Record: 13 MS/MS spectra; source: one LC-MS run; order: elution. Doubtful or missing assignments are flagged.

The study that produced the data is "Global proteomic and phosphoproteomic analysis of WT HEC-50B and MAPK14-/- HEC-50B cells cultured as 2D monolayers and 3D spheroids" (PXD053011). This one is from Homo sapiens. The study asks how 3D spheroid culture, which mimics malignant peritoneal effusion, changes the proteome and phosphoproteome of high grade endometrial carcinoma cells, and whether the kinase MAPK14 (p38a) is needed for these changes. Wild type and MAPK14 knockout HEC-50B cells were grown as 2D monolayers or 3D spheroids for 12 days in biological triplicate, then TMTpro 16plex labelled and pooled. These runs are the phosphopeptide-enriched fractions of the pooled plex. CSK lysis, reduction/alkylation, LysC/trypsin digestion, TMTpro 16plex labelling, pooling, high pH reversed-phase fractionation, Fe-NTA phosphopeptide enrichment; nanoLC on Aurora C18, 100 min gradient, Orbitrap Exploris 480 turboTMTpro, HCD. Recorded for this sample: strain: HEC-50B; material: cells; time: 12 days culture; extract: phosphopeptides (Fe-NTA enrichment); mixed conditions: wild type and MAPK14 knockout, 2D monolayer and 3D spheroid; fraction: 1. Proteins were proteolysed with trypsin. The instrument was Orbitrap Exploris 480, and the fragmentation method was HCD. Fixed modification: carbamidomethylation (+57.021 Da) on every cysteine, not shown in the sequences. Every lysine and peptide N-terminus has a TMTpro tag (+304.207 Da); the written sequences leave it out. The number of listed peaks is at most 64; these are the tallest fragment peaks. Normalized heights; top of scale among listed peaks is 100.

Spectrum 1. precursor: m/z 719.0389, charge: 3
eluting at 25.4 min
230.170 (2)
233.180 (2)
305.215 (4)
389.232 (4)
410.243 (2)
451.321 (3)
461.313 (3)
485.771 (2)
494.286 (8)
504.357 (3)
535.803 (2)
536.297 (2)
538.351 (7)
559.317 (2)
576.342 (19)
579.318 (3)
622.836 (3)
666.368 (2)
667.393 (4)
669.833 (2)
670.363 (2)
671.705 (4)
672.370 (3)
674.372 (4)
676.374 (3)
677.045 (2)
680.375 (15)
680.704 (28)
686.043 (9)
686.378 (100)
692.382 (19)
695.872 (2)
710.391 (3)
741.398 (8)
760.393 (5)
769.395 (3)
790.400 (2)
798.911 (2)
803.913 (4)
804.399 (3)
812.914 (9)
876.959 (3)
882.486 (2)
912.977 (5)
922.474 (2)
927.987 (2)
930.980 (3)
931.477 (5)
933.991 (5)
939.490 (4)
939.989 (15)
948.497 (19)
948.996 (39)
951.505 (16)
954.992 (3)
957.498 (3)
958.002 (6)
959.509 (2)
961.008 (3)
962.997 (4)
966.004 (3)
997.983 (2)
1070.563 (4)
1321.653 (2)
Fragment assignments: 451.32 (y1 +K); 538.35 (y2 +S); 667.39 (y3 +E); 882.49 (y5 +SQ); 1070.56 (y7 +TS); 461.31 (b1 +R); 576.34 (b2 +D); 410.24 (b4²⁺ +SR); 951.51 (y6-H2O); 741.40 (y11-H3PO4²⁺); 798.91 (y12-H3PO4²⁺); 559.32 (b2-NH3); 494.29 (b6-H3PO4²⁺); 695.87 (b10-H3PO4²⁺); 760.39 (b11-H3PO4²⁺); 803.91 (b12-H3PO4²⁺); 686.38 (prec-H3PO4³⁺); 305.22 (whole tag)
Interpretation: RDSRVS(ph)TSSQESK
Confidence in the match: 0.95
Other candidates: nothing close
Molecular formula: C72[13C]14H150N23[15N]4O34P; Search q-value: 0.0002; From protein: Zinc finger CCCH domain-containing protein 14 (ZC3H14, Q6PJT7)

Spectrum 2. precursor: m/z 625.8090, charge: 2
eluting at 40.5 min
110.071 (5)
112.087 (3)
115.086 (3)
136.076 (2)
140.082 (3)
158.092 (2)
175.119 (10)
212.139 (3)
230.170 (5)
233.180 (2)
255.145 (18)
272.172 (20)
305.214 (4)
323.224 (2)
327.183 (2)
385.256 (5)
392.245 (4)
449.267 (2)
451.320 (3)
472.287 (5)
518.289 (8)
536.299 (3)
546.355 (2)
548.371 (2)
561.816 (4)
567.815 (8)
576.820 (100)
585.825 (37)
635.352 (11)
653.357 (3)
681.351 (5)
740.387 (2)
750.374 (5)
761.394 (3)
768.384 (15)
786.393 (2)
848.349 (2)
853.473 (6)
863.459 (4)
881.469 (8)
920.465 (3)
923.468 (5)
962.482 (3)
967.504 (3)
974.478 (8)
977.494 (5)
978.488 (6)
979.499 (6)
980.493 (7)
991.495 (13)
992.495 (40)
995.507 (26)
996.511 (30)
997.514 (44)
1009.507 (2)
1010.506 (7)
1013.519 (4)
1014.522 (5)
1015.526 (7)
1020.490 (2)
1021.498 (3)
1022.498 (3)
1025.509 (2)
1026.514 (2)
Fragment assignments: 175.12 (y1 +R); 272.17 (y2 +P); 385.26 (y3 +L); 472.29 (y4 +S); 635.35 (y5 +Y); 392.25 (b1 +S); 449.27 (b2 +G); 158.09 (y1-NH3); 255.15 (y2-NH3); 761.39 (y7-H3PO4); 518.29 (b3-H3PO4); 681.35 (b4-H3PO4); 768.38 (b5-H3PO4); 848.35 (b5-H2O); 881.47 (b6-H3PO4); 576.82 (prec-H3PO4²⁺); 112.09 (immonium R-NH3); 136.08 (immonium Y); 305.21 (whole tag)
Interpretation: SGS(ph)YSLPR
Confidence in the match: 0.99
Other candidates: nothing close
Molecular formula: C45[13C]7H85N12[15N]2O19P; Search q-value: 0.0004; From protein: Specifically androgen-regulated gene protein (SARG, Q9BW04)

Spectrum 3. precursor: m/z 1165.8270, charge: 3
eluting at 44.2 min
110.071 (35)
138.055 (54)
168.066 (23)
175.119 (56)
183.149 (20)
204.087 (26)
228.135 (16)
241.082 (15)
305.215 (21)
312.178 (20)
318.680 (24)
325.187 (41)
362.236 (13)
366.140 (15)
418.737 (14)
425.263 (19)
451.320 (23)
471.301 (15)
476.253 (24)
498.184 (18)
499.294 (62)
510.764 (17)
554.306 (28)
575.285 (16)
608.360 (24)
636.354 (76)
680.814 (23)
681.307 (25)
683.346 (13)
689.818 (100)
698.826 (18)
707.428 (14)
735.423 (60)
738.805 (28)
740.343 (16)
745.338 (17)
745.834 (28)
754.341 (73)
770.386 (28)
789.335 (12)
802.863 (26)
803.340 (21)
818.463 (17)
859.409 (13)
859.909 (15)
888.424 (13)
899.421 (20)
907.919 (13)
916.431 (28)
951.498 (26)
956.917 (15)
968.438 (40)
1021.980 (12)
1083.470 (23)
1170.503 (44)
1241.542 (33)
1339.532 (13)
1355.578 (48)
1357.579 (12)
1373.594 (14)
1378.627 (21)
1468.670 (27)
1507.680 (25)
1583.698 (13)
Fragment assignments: 175.12 (y1 +R); 312.18 (y2 +H); 425.26 (y3 +L); 554.31 (y4 +E); 683.35 (y5 +E); 770.39 (y6 +S); 899.42 (y7 +E); 1339.53 (y11); 362.24 (b1 +G); 499.29 (b2 +H); 636.35 (b3 +H); 318.68 (b3²⁺); 735.42 (b4 +V); 418.74 (b5²⁺ +T); 951.50 (b6 +D); 476.25 (b6²⁺); 738.81 (b10²⁺); 803.34 (b11²⁺ +E); 968.44 (y8-H3PO4); 1083.47 (y9-H3PO4); 1170.50 (y10-H3PO4); 1241.54 (y11-H3PO4); 1355.58 (y12-H3PO4); 1468.67 (y13-H3PO4); 818.46 (b5-H2O); 510.76 (b7-H3PO4²⁺); 575.29 (b8-H3PO4²⁺); 1378.63 (b10-H3PO4); 689.82 (b10-H3PO4²⁺); 1507.68 (b11-H3PO4); 754.34 (b11-H3PO4²⁺); 802.86 (b12-H3PO4²⁺); 859.41 (b13-H3PO4²⁺); 916.43 (b14-H3PO4²⁺); 956.92 (b14-NH3²⁺); 471.30 (a2); 608.36 (a3); 707.43 (a4); 228.14 (internal LN); 325.19 (internal PLN); 110.07 (immonium H); 305.22 (whole tag); 859.91 (b13-H3PO4²⁺ 13C)
Interpretation: GHHVTDS(ph)ENDEPLNLNASDS(ph)ESEELHR
Confidence in the match: 0.98
Other candidates: nothing close
Molecular formula: C130[13C]7H214N40[15N]2O61P2; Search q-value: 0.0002; From protein: Protein IWS1 homolog (IWS1, Q96ST2)

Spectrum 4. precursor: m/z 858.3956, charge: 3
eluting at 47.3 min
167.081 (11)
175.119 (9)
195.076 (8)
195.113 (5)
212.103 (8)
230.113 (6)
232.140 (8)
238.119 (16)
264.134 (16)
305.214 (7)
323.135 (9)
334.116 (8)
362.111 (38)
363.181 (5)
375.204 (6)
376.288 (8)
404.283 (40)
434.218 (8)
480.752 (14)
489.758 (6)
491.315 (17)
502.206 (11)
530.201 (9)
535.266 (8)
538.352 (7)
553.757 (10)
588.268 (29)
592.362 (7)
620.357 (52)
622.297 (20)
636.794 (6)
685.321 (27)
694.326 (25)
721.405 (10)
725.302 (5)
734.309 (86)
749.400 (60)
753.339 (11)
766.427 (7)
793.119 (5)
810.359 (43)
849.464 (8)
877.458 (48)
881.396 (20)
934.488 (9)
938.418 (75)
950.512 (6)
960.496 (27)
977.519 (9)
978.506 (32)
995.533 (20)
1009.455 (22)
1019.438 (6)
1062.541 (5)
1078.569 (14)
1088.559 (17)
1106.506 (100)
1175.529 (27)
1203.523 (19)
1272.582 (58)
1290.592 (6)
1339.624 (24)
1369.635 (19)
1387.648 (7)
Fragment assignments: 175.12 (y1 +R); 232.14 (y2 +G); 363.18 (y3 +M); 434.22 (y4 +A); 535.27 (y5 +T); 622.30 (y6 +S); 753.34 (y7 +M); 810.36 (y8 +G); 881.40 (y9 +A); 938.42 (y10 +G); 1009.46 (y11 +A); 1106.51 (y12 +P); 553.76 (y12²⁺); 734.31 (y15²⁺ +PPS(ph)); 404.28 (b1 +V); 491.32 (b2 +S); 620.36 (b3 +E); 749.40 (b4 +E); 877.46 (b5 +Q); 978.51 (b6 +T); 1175.53 (y13-H3PO4); 588.27 (y13-H3PO4²⁺); 1272.58 (y14-H3PO4); 636.79 (y14-H3PO4²⁺); 1369.64 (y15-H3PO4); 685.32 (y15-H3PO4²⁺); 725.30 (y15-H2O²⁺); 960.50 (b6-H2O); 1088.56 (b7-H2O); 376.29 (a1); 592.36 (a3); 721.41 (a4); 849.46 (a5); 950.51 (a6); 195.11 (internal PP); 212.10 (internal QT-H2O); 230.11 (internal QT); 362.11 (internal PPS(ph)); 530.20 (internal PPS(ph)PA); 305.21 (whole tag)
Interpretation: VSEEQTQPPS(ph)PAGAGMSTAMGR
Confidence in the match: 0.99
Other candidates: nothing close
Molecular formula: C96[13C]7H171N28[15N]2O40PS2; From protein: Gamma-interferon-inducible protein 16 (IFI16, Q16666)

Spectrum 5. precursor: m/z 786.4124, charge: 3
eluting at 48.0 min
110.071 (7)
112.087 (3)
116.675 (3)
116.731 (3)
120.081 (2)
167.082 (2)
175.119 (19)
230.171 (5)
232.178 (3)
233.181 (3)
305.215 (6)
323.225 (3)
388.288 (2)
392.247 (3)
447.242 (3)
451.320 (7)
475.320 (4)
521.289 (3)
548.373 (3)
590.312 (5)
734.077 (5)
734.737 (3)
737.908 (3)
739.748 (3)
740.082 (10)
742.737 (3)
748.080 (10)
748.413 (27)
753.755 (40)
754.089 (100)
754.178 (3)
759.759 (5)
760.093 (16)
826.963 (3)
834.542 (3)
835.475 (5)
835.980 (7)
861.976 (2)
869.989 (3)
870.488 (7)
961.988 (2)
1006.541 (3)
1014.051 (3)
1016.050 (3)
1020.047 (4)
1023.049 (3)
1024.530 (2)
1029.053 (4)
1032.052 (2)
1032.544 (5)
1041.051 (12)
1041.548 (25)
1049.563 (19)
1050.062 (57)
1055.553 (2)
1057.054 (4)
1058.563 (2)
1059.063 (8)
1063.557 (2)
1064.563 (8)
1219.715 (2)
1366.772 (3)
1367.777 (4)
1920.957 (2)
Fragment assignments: 175.12 (y1 +R); 834.54 (y4 +NLK); 1219.72 (y7 +QQE); 1366.77 (y8 +F); 835.48 (y10²⁺ +FR); 392.25 (b1 +S); 521.29 (b2 +E); 826.96 (y10-NH3²⁺); 869.99 (y11-H3PO4²⁺); 590.31 (b3-H3PO4); 447.24 (b5-H3PO4²⁺); 753.76 (prec-H3PO4³⁺); 112.09 (immonium R-NH3); 120.08 (immonium F); 305.22 (whole tag); 754.09 (prec-H3PO4³⁺ 13C); 835.98 (y10²⁺ 13C); 1367.78 (y8 13C)
Interpretation: SES(ph)FRFQQENLKR
Confidence in the match: 0.99
Other candidates: nothing close
Molecular formula: C88[13C]14H164N25[15N]4O32P; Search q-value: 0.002; From protein: Phosphoinositide 3-kinase adapter protein 1 (PIK3AP1, Q6ZUJ8)

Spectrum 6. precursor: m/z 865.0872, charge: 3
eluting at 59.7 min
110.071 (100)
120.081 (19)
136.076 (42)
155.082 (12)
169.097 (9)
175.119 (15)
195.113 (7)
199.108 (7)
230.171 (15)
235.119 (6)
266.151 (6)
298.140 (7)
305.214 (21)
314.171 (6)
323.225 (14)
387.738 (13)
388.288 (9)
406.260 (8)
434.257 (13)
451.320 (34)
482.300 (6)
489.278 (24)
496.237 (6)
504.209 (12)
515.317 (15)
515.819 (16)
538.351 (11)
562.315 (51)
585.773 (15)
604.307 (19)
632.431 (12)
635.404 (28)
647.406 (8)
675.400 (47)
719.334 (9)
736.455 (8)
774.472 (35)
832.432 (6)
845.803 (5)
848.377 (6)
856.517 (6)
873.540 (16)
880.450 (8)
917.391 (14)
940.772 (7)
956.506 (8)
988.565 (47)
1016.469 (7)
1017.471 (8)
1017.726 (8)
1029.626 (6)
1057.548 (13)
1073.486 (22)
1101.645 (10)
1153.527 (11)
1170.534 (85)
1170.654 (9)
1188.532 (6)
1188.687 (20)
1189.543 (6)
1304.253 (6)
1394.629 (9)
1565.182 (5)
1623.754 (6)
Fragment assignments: 175.12 (y1 +R); 489.28 (y4 +QVS); 604.31 (y5 +D); 719.33 (y6 +D); 848.38 (y7 +E); 1016.47 (y18²⁺); 434.26 (b1 +E); 562.32 (b2 +Q); 675.40 (b3 +I); 774.47 (b4 +V); 873.54 (b5 +V); 988.57 (b6 +D); 1101.65 (b7 +L); 1188.69 (b8 +S); 917.39 (y8-H3PO4); 1073.49 (y10-H3PO4); 1170.53 (y11-H3PO4); 585.77 (y11-H3PO4²⁺); 1394.63 (y13-H3PO4); 856.52 (b5-NH3); 406.26 (a1); 647.41 (a3); 832.43 (prec-H3PO4³⁺); 155.08 (internal PG); 235.12 (internal HP); 314.17 (internal VVD); 110.07 (immonium H); 305.21 (whole tag)
Interpretation: EQIVVDLSHPGVS(ph)EDDQVSR
Confidence in the match: 0.99
Other candidates: nothing close
Molecular formula: C100[13C]7H175N28[15N]2O42P; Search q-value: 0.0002; From protein: UDP-glucose 6-dehydrogenase (UGDH, O60701)

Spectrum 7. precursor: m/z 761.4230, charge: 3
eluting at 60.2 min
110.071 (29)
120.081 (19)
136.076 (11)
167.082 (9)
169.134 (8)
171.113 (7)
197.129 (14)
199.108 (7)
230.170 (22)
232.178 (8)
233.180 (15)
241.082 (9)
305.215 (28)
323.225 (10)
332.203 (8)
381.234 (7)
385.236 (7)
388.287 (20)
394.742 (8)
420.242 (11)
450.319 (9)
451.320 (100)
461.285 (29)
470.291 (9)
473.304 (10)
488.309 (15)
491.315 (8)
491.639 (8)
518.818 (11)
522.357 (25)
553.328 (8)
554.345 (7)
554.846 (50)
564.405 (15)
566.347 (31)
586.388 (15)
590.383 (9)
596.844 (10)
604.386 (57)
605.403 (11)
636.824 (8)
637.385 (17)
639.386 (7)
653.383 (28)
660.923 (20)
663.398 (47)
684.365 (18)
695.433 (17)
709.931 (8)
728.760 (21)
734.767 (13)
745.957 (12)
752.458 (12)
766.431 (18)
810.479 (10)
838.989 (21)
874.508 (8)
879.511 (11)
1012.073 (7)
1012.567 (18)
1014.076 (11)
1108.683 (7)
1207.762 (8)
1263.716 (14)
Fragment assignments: 451.32 (y1 +K); 522.36 (y2 +A); 637.39 (y3 +D); 766.43 (y4 +E); 879.51 (y5 +L); 1263.72 (y9); 420.24 (b1 +D); 461.29 (b3-H3PO4²⁺); 553.33 (b5-H3PO4²⁺); 596.84 (b6-H3PO4²⁺); 636.82 (b6-H2O²⁺); 653.38 (b7-H3PO4²⁺); 709.93 (b8-H3PO4²⁺); 728.76 (prec-H3PO4³⁺); 305.22 (whole tag)
Interpretation: DKS(ph)PSSLLEDAK
Confidence in the match: 0.75
Other candidates: DKSPS(ph)SLLEDAK - 0.20
The doubt is over which residue is modified.
From protein: Tyrosine-protein kinase ABL2 (ABL2, P42684)

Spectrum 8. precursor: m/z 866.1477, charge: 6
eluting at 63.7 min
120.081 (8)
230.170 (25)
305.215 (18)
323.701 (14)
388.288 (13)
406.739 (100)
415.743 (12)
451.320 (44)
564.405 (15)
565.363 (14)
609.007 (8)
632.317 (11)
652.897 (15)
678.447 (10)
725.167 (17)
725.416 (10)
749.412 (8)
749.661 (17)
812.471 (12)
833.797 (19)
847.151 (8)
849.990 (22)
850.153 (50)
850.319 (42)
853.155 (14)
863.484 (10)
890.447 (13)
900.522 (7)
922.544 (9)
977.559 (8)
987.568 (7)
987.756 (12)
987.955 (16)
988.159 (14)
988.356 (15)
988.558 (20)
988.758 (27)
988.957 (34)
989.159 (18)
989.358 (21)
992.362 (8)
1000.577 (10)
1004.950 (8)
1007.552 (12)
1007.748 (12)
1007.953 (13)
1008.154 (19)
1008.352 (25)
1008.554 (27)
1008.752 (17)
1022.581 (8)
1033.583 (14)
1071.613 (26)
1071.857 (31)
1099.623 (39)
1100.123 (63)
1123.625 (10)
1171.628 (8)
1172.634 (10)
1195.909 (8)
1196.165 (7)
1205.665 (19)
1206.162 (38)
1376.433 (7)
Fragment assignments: 451.32 (y1 +K); 565.36 (y2 +N); 678.45 (y3 +L); 652.90 (y8²⁺); 922.54 (y13²⁺); 1022.58 (y15²⁺ +AE); 1099.62 (y17²⁺ +GP); 1205.67 (y19²⁺ +PD); 1123.63 (y26³⁺); 323.70 (b3²⁺ +QGR); 812.47 (b5-H3PO4); 406.74 (b5-H3PO4²⁺); 305.22 (whole tag); 1100.12 (y17²⁺ 13C); 1206.16 (y19²⁺ 13C)
Interpretation: QGRPS(ph)PTSPVKPSSPASKPDGPAELPLTDREVEILNK
Confidence in the match: 0.75
Other candidates: QGRPSPTS(ph)PVKPSSPASKPDGPAELPLTDREVEILNK - 0.10
The doubt is over which residue is modified.

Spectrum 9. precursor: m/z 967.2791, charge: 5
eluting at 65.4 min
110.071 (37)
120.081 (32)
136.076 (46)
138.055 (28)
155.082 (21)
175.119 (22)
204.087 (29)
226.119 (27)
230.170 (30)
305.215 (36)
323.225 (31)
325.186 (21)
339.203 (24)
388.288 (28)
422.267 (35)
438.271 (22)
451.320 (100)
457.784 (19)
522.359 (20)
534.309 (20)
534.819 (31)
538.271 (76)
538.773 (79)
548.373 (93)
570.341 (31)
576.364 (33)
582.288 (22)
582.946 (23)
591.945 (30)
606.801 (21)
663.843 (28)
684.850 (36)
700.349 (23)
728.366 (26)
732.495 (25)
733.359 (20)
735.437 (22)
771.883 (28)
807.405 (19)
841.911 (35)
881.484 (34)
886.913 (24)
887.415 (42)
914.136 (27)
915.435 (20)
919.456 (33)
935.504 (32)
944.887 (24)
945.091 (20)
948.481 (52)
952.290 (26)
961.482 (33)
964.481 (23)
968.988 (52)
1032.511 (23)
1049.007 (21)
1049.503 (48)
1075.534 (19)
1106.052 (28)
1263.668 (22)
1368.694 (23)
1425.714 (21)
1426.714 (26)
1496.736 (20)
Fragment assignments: 451.32 (y1 +K); 548.37 (y2 +P); 1368.69 (y21²⁺); 1425.71 (y22²⁺ +N); 1075.53 (b7); 538.27 (b7²⁺); 606.80 (b8²⁺ +H); 886.91 (b13²⁺); 1049.01 (b16²⁺ +PLN); 807.41 (b19³⁺ +LPL); 325.19 (internal PLN); 339.20 (internal PLQ); 438.27 (internal PLNL); 110.07 (immonium H); 136.08 (immonium Y); 305.22 (whole tag); 538.77 (b7²⁺ 13C); 887.42 (b13²⁺ 13C); 1049.50 (b16²⁺ 13C)
Interpretation: DREGPTDHLESACPLNLPLQNNHTAADMYLSPVRS(ph)PK
Confidence in the match: 0.70
Other candidates: DREGPTDHLESACPLNLPLQNNHTAADMYLS(ph)PVRSPK - 0.10
The doubt is over which residue is modified.

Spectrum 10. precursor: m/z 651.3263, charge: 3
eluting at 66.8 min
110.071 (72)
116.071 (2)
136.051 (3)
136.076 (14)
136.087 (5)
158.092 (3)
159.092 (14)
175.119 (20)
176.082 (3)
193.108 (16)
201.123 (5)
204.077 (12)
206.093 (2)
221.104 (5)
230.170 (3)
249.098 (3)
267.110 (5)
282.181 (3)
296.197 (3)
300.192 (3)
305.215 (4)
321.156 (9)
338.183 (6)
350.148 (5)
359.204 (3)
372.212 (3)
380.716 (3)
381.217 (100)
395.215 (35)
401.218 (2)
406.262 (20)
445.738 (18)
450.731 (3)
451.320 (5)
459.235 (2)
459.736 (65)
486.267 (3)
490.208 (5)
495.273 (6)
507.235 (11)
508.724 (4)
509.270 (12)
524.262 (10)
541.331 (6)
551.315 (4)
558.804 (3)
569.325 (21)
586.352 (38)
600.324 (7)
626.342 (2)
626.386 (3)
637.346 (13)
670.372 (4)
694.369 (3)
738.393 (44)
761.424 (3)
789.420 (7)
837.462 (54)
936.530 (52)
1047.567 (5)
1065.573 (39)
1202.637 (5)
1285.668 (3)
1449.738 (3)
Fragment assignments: 175.12 (y1 +R); 338.18 (y2 +Y); 524.26 (y3 +W); 637.35 (y4 +L); 738.39 (y5 +T); 837.46 (y6 +V); 936.53 (y7 +V); 1065.57 (y8 +E); 1202.64 (y9 +H); 406.26 (b1 +T); 569.33 (b2 +Y); 508.72 (b5²⁺ +T(ph)HE); 158.09 (y1-NH3); 321.16 (y2-NH3); 507.24 (y3-NH3); 1047.57 (y8-H2O); 1285.67 (y10-H3PO4); 551.32 (b2-H2O); 789.42 (b4-H3PO4); 395.22 (b4-H3PO4²⁺); 459.74 (b5-H3PO4²⁺); 509.27 (b6-H3PO4²⁺); 558.80 (b7-H3PO4²⁺); 541.33 (a2); 201.12 (internal VT); 249.10 (internal HE-H2O); 267.11 (internal HE); 282.18 (internal VVT-H2O); 300.19 (internal VVT); 350.15 (internal WY); 401.22 (internal TLW); 110.07 (immonium H); 136.08 (immonium Y); 159.09 (immonium W); 305.22 (whole tag)
Interpretation: TYT(ph)HEVVTLWYR
Confidence in the match: 0.99
Other candidates: nothing close
Molecular formula: C82[13C]7H132N19[15N]2O26P; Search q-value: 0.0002

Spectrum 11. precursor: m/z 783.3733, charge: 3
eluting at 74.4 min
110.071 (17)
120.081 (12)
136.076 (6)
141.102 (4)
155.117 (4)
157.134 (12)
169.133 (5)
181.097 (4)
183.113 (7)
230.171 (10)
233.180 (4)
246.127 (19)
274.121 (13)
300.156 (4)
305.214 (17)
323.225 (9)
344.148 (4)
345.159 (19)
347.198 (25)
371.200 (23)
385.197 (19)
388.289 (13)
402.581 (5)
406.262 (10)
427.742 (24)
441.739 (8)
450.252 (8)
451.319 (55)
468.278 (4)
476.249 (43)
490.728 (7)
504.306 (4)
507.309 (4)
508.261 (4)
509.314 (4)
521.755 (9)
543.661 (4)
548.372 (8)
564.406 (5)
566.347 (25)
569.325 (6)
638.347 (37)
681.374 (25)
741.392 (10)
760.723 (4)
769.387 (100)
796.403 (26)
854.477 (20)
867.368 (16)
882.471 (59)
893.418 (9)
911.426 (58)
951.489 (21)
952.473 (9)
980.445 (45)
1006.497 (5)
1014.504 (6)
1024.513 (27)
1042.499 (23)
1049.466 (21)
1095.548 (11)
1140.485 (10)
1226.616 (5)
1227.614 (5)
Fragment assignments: 451.32 (y1 +K); 566.35 (y2 +D); 681.37 (y3 +D); 796.40 (y4 +D); 911.43 (y5 +D); 1024.51 (y6 +I); 1095.55 (y7 +A); 406.26 (b1 +T); 569.33 (b2 +Y); 867.37 (b4 +S(ph)M); 980.45 (b5 +I); 1140.49 (b6 +C); 893.42 (y5-H2O); 1006.50 (y6-H2O); 638.35 (b3-H3PO4); 769.39 (b4-H3PO4); 882.47 (b5-H3PO4); 1042.50 (b6-H3PO4); 1226.62 (b8-H3PO4); 246.13 (internal IC-CO); 274.12 (internal IC); 300.16 (internal AID); 344.15 (internal IDD); 345.16 (internal CLA); 136.08 (immonium Y); 305.21 (whole tag); 1227.61 (b8-H3PO4 13C)
Interpretation: TYS(ph)MICLAIDDDDK
Confidence in the match: 0.99
Other candidates: nothing close
Molecular formula: C85[13C]14H161N18[15N]4O36PS2; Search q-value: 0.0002; From protein: Rhophilin-2 (RHPN2, Q8IUC4)

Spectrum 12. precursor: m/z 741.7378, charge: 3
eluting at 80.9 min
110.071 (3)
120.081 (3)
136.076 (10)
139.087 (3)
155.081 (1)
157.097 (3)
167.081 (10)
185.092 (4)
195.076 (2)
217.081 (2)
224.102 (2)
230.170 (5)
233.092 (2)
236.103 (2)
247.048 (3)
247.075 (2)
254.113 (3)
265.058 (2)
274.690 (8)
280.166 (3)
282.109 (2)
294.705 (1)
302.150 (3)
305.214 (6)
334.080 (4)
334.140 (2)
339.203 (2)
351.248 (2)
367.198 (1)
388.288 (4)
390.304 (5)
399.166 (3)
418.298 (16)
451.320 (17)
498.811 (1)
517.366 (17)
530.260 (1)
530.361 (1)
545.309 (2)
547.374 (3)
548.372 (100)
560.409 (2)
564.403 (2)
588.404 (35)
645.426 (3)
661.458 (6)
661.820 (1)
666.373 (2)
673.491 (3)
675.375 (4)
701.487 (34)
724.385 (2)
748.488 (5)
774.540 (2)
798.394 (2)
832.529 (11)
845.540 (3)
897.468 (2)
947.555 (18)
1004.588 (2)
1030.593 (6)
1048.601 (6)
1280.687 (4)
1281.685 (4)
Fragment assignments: 451.32 (y1 +K); 548.37 (y2 +P); 274.69 (y2²⁺); 661.46 (y3 +L); 748.49 (y4 +S); 845.54 (y5 +P); 418.30 (b1 +I); 517.37 (b2 +V); 588.40 (b3 +A); 701.49 (b4 +L); 832.53 (b5 +M); 947.56 (b6 +D); 1048.60 (b7 +T); 530.36 (y2-H2O); 1030.59 (b7-H2O); 1280.69 (b9-H3PO4); 390.30 (a1); 560.41 (a3); 673.49 (a4); 157.10 (internal PS-CO); 167.08 (internal PS-H2O); 185.09 (internal PS); 217.08 (internal DT); 247.05 (internal S(ph)P-H2O); 247.08 (internal MD); 265.06 (internal S(ph)P); 136.08 (immonium Y); 305.21 (whole tag); 1281.69 (b9-H3PO4 13C)
Interpretation: IVALMDTYS(ph)PSLPK
Confidence in the match: 0.98
Other candidates: nothing close
Molecular formula: C86[13C]14H166N17[15N]4O30PS; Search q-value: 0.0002; From protein: Ankyrin repeat and SAM domain-containing protein 3 (ANKS3, Q6ZW76)

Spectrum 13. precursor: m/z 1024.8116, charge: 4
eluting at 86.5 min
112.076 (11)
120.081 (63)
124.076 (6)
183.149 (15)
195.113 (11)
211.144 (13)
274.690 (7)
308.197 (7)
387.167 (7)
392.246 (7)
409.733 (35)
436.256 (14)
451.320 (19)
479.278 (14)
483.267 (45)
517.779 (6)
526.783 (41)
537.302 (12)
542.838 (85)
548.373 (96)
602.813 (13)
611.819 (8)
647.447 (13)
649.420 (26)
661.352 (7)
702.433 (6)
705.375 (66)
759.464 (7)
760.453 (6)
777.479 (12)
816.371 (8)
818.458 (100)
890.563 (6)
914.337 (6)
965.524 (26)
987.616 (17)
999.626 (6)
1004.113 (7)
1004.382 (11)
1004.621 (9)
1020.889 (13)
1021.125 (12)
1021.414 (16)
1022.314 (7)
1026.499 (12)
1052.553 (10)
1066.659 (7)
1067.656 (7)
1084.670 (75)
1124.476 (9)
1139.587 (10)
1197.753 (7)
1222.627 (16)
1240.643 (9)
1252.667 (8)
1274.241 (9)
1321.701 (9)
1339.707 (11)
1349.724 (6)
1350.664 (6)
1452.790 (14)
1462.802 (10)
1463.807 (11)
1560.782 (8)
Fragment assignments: 451.32 (y1 +K); 548.37 (y2 +P); 274.69 (y2²⁺); 649.42 (y3 +T); 777.48 (y4 +Q); 890.56 (y5 +L); 987.62 (y6 +P); 1084.67 (y7 +P); 542.84 (y7²⁺); 1197.75 (y8 +L); 392.25 (b1 +S); 479.28 (b2 +S); 705.38 (b4 +PE); 818.46 (b5 +L); 965.52 (b6 +F); 1052.55 (b7 +S); 1139.59 (b8 +S); 1240.64 (b9 +T); 1339.71 (b10 +V); 1452.79 (b11 +L); 759.46 (y4-H2O); 760.45 (y4-NH3); 1066.66 (y7-H2O); 1222.63 (b9-H2O); 1321.70 (b10-H2O); 183.15 (internal LP-CO); 195.11 (internal PP); 211.14 (internal LP); 308.20 (internal PLP); 436.26 (internal PPLQ); 537.30 (internal PPLQT); 120.08 (immonium F); 1067.66 (y7-H2O 13C)
Interpretation: SSPELFSSTVLPLPADS(ph)PTHQPLLLPPLQTPK
Confidence in the match: 0.85
Other candidates: SSPELFSSTVLPLPADSPT(ph)HQPLLLPPLQTPK - 0.10
The doubt is over which residue is modified.
Molecular formula: C173[13C]14H302N39[15N]4O56P; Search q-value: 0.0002; From protein: Putative Polycomb group protein ASXL2 (ASXL2, Q76L83)